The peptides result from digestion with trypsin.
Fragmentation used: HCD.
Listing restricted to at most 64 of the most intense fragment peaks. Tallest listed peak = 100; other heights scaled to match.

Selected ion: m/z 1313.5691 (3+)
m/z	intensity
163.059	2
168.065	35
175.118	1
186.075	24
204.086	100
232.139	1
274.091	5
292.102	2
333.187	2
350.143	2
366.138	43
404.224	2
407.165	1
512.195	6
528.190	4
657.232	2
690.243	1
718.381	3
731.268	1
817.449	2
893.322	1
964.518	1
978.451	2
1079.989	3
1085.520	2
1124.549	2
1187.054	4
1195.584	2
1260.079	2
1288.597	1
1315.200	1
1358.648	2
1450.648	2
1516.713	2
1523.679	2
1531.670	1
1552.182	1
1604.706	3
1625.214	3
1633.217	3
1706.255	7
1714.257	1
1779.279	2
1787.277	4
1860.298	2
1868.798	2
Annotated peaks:
| m/z | ion |
|---|---|
| 168.065 | HexNAc-2H2O |
| 175.118 | y1+ |
| 186.075 | HexNAc-H2O |
| 204.086 | HexNAc |
| 232.139 | y2+ |
| 333.187 | y3+ |
| 366.138 | HexHexNAc |
| 404.224 | y4+ |
| 512.195 | HexHexNAcFuc |
| 528.190 | Hex2HexNAc |
| 718.381 | y7+ |
| 817.449 | y8+ |
| 964.518 | y9+ |
| 978.451 | y18++ |
| 1085.520 | Y0++ |
| 1124.549 | y10+ |
| 1187.054 | Y1++ |
| 1195.584 | y11+ |
| 1260.079 | Y1+Fuc++ |
| 1288.597 | Y2++ |
| 1358.648 | y12+ |
| 1450.648 | Y4++ |
| 1516.713 | y14+ |
| 1531.670 | Y5++ |
Assignment: ITPNNNGTYAC[Carbamidomethyl]FVSNLATGR plus an N-glycan near 1769 Da; its composition is open - 90%
Measured neutral mass: 3937.685 Da